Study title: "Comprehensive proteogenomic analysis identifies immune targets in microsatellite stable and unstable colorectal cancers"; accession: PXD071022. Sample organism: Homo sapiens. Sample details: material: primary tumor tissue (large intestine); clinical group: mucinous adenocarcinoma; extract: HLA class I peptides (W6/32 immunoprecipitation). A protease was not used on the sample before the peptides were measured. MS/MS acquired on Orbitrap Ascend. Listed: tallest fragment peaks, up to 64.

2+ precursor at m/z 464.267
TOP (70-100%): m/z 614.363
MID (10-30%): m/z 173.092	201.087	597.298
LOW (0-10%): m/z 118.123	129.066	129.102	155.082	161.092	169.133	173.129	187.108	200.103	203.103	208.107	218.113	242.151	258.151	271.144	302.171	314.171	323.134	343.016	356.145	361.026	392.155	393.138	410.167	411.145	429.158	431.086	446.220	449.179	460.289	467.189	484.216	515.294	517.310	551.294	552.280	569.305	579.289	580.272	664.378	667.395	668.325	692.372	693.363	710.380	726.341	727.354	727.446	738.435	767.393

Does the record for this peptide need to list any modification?
No reportable modification.

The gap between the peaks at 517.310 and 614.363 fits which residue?
Gap 97.053: proline (P), residue mass 97.053.

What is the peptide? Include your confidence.
AEIPGVRSV
Estimated confidence: confident

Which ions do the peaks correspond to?
614.363 y6+; 201.087 b2+; 173.092 a2+; 517.310 y5+; 727.446 y7+; 155.082 int. PG; 314.171 b3+; 187.108 y2-H2O+; 460.289 y4+

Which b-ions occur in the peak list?
b2 and b3.